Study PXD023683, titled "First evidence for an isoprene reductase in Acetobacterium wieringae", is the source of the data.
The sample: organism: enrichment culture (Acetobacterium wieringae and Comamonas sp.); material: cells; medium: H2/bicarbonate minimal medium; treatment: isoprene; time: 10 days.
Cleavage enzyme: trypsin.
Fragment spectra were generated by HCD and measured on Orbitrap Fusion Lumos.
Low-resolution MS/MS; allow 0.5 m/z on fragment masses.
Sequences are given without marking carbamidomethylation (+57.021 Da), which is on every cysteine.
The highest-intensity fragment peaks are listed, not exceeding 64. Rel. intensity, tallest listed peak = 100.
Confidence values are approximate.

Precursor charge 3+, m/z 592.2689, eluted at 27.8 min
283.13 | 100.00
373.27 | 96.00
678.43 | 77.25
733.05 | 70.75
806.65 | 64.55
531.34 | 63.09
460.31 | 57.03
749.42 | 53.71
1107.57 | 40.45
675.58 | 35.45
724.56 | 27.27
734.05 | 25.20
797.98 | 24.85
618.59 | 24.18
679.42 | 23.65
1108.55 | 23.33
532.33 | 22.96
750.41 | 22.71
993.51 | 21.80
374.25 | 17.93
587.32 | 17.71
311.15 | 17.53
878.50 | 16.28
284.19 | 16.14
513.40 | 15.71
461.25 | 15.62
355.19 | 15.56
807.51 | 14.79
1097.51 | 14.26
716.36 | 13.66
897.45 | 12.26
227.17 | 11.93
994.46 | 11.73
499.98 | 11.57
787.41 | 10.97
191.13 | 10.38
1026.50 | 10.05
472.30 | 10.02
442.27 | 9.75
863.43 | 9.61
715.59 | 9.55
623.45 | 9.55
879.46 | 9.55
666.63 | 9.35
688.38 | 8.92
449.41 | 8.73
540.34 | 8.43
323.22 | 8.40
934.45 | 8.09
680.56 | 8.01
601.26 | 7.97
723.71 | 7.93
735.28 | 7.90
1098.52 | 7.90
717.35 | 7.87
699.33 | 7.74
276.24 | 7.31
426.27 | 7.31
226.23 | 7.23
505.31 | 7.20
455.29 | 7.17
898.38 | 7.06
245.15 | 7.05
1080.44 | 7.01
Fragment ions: 276.24 [y2] | 373.27 [y3] | 460.31 [y4] | 531.34 [y5] | 678.43 [y6] | 749.42 [y7] | 878.50 [y8] | 993.51 [y9] | 1107.57 [y10] | 618.59 [y11^2] | 675.58 [y12^2] | 733.05 [y13^2] | 806.65 [y14^2] | 311.15 [b2] | 426.27 [b3] | 897.45 [b7] | 449.41 [b7^2] | 1026.50 [b8] | 1097.51 [b9] | 442.27 [y4-H2O] | 1080.44 [b9-NH3] | 283.13 [a2] | 540.34 [b4 or b9-H2O^2] | 374.25 [y3 isotope] | 461.25 [y4 isotope] | 532.33 [y5 isotope] | 679.42 [y6 isotope] | 898.38 [b7 isotope] | 994.46 [y9 isotope] | 1098.52 [b9 isotope] | 1108.55 [y10 isotope]
Matches:
1. YFDNKNDEAFASPEK, high, 99%
Calculated monoisotopic mass: 1773.7846 Da; Precursor mass error: +0.2 ppm; Bond coverage: 13 of 14; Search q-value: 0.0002; Observed mass: 1773.785 Da; Order taken from the database: E14-K15